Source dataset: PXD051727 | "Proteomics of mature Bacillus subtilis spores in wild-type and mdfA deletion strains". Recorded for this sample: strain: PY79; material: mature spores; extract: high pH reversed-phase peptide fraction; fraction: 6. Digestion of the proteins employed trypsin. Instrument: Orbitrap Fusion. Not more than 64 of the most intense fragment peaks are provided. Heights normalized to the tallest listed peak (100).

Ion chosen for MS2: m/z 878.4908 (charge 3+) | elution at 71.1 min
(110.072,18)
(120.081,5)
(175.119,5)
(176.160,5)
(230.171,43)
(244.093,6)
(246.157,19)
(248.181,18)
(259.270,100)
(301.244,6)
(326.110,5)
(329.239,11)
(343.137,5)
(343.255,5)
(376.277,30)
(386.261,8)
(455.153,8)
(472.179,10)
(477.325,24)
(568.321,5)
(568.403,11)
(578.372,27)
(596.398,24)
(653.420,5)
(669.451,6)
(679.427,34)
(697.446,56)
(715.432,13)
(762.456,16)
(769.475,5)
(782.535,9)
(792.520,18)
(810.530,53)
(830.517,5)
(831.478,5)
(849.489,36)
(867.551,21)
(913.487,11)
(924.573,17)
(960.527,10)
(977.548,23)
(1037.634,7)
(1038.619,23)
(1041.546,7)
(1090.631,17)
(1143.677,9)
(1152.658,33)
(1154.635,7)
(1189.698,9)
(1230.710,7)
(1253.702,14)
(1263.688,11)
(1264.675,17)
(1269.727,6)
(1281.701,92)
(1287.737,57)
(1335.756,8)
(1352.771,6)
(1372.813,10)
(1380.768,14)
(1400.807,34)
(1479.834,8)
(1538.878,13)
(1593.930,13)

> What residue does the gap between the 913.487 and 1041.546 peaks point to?
With a residue mass of 128.059, glutamine (Q) matches the gap of 128.059.

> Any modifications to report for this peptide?
Yes, it bears a TMT 6/10/11-plex tag on the N-terminus, oxidation on M17 and a TMT 6/10/11-plex tag on K21.

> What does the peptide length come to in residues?
Length: 21 residues.

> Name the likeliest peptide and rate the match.
[TMT6plex]-VGPLTIGGNNEVVIQSM[Oxidation]TTTK[TMT6plex]
Confidence in the match: near certain

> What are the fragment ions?
230.17 [whole tag] | 244.09 [internal NE] | 301.24 [a1] | 329.24 [b1] | 343.14 [internal GGNN] | 376.28 [y1] | 386.26 [b2] | 477.33 [y2] | 568.40 [a4] | 578.37 [y3] | 596.40 [b4] | 669.45 [a5] | 679.43 [y4] | 697.45 [b5] | 762.46 [y5-CH4SO] | 782.54 [a6] | 792.52 [b6-H2O] | 810.53 [b6] | 849.49 [y6-CH4SO] | 867.55 [b7] | 913.49 [y6] | 924.57 [b8] | 977.55 [y7-CH4SO] | 1038.62 [b9] | 1041.55 [y7] | 1090.63 [y8-CH4SO] | 1152.66 [b10] | 1154.64 [y8] | 1189.70 [y9-CH4SO] | 1253.70 [y9] | 1263.69 [b11-H2O] | 1264.68 [b11-NH3] | 1281.70 [b11] | 1352.77 [y10] | 1380.77 [b12] | 1479.83 [b13]
Probable co-eluting peptide: [TMT6plex]-NK[TMT6plex]ELAESGIHFIGTGVSGGEEGALK[TMT6plex]GPSIM[Oxidation]PGGQK[TMT6plex] [z=5] - 715.43 [y5] | 830.52 [b3] | 1143.68 [b6] | 1230.71 [b7] | 1287.74 [b8]